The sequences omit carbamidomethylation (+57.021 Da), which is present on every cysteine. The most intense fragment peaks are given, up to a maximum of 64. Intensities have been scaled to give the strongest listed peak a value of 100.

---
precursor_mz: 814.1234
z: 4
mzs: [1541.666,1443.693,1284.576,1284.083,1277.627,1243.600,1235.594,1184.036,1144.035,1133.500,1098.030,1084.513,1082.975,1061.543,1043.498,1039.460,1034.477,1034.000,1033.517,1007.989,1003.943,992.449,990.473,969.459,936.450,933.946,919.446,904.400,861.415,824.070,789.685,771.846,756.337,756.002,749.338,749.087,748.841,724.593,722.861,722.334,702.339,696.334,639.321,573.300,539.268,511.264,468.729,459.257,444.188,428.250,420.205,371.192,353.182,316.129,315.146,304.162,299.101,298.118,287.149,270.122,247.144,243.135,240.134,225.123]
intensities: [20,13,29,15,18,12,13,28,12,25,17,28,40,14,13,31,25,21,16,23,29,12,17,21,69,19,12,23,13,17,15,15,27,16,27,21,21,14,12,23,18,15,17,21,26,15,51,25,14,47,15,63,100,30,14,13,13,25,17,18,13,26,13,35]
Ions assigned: b3-H2O+ 353.182, y9+ 936.450, b3+ 371.192, y9++ 468.729, y21++ 1082.975, b2-H2O+ 225.123, y20++ 1039.460, internal WE 316.129, y25++ iso1 1284.576, y19++ 1003.943, y23++ 1184.036, y22+++ iso1 756.337, b2+ 243.135, b4-H2O+ 539.268, y22++ 1133.500, internal WE-H2O 298.118, y5+ 459.257, y21-H3PO4++ 1034.000, b8-H2O+ 969.459, y6+ 573.300, y14+ 1541.666, y7+ 702.339, y12+ 1277.627, y6++ 287.149, y20-H3PO4++ 990.473, y12++ 639.321, y22+++ 756.002, y8++ 420.205, y25++ 1284.083, y23+++ 789.685, internal QWE 444.188, internal QW 315.146, y14-H3PO4+ 1443.693
Suggested sequence: EIQWESLTTSAAEGAHPS(+79.97)PLMPHENPASGK isolated at M+1
Conf.: high, 99%
Mods: phosphorylation on S18; Molecular formula: C137H211N38O50PS; Calculated mass: 3251.4595 Da; Cleavages seen: 15 of 29; Protein match: G-protein coupled receptor 143 (GPR143, P51810); Residues: 326-355; Residues the ladder does not order: E1-I2, W4-E5, S6-L7, A12-H16, P17-S18, P19-M21, P26-K30

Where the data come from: This one is from Homo sapiens. Measured on Q Exactive.